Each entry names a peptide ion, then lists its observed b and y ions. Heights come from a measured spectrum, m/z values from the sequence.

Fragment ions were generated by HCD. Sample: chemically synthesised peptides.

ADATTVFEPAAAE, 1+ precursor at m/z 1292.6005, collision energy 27
148.060, 20 y1
219.098, 20 y2
258.108, 10 b3
290.135, 50 y3
359.156, 30 b4
361.172, 20 y4
458.225, 999 y5
460.204, 50 b5
559.272, 130 b6
587.267, 160 y6
706.341, 60 b7
734.336, 60 y7
833.404, 10 y8
835.383, 90 b8
1003.473, 20 b10
1074.510, 30 b11
1145.547, 10 b12

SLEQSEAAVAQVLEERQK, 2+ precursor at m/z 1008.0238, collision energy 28
147.113, 10 y1
201.123, 120 b2
330.166, 110 b3
431.272, 190 y3
458.225, 150 b4
545.257, 140 b5
560.315, 290 y4
671.378, 30 y12++
674.299, 90 b6
689.358, 290 y5
735.899, 70 y13++
745.336, 160 b7
779.415, 190 y14++
802.442, 420 y6
816.373, 290 b8
843.444, 360 y15++
901.510, 280 y7
907.966, 420 y16++
915.442, 280 b9
934.971, 20 b17++
964.508, 50 y17++
986.479, 160 b10
1029.569, 340 y8
1100.606, 999 y9
1114.537, 50 b11
1199.674, 480 y10
1213.606, 100 b12
1270.711, 420 y11
1326.690, 50 b13
1341.749, 390 y12
1470.791, 120 y13
1557.823, 140 y14

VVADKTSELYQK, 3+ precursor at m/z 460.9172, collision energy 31
147.113, 719 y1
199.144, 370 b2
275.171, 190 y2
438.235, 250 y3
498.772, 350 y8++
551.319, 190 y4
556.285, 250 y9++
591.804, 999 y10++
641.338, 569 y11++
680.361, 70 y5
767.393, 370 y6
868.441, 559 y7
996.536, 50 y8

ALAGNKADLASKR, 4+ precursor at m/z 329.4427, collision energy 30
175.119, 509 y1
185.128, 370 b2
195.627, 110 y3++
231.145, 200 y4++
287.687, 350 y5++
303.214, 110 y2
345.201, 100 y6++
371.198, 170 b8++
377.547, 260 y11+++
380.719, 100 y7++
390.246, 999 y3
444.767, 460 y8++
461.283, 969 y4
501.788, 130 y9++
530.299, 420 y10++
565.817, 270 y11++
574.367, 440 y5
689.394, 480 y6
760.431, 689 y7

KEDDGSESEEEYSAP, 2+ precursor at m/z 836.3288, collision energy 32
116.071, 999 y1
187.108, 300 y2
373.172, 50 b3
488.199, 130 b4
545.220, 80 b5
618.231, 80 b11++
632.252, 70 b6
761.295, 160 b7
848.327, 110 b8
977.369, 240 b9
1106.412, 290 b10
1235.455, 460 b11
1398.518, 70 b12
1556.587, 80 b14